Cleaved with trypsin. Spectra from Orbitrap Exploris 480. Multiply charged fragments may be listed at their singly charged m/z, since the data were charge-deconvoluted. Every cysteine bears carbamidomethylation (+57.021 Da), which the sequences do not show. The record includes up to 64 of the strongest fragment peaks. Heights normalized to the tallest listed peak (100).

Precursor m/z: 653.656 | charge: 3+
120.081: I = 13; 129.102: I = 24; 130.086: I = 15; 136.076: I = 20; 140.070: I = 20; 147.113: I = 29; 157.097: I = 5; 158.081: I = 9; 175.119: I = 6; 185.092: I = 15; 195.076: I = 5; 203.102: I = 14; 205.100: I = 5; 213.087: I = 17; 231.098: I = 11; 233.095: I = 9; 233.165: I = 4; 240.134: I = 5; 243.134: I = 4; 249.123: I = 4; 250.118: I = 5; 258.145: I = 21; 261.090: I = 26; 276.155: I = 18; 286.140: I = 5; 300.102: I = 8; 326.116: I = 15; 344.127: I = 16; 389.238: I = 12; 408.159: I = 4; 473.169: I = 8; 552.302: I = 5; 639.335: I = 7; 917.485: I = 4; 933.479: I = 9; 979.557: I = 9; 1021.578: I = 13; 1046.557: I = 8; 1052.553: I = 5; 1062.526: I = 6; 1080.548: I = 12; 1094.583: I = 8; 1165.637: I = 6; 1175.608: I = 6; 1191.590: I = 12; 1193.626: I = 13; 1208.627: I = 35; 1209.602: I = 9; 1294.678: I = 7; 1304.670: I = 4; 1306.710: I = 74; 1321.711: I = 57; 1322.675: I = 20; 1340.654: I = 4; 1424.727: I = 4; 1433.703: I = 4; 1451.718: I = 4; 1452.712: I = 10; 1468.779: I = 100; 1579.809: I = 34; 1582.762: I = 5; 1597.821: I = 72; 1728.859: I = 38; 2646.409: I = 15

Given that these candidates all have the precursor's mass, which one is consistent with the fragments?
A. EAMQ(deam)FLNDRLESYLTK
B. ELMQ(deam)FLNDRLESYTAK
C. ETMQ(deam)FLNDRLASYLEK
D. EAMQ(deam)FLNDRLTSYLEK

C (ETMQ(deam)FLNDRLASYLEK). Matched b and y fragment ions: 1 for A, 2 for B, 13 for C and 5 for D.

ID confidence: good, 95%
Next best: ETMQFLNDRLASYLEK as its M+1 isotope (speculative, 5%)
Fragment matches (best match):
ion	m/z
imm F	120.08
y1-H2O	129.10
y1-NH3	130.09
imm Y	136.08
y1	147.11
a2	203.10
int(TM-CO)	205.10
b2-H2O	213.09
b2	231.10
int(TM)	233.10
int(LE)	243.13
y2-H2O	258.15
int(MQ(deam))	261.09
y2	276.16
b3-H2O	344.13
y3	389.24
int(MQ(deam)F)	408.16
b4-H2O	473.17
y4	552.30
y5	639.34
y8	979.56
y9	1094.58
y10-NH3	1191.59
y10	1208.63
y11	1321.71
y12	1468.78
y13-H2O	1579.81
y13	1597.82
y14	1728.86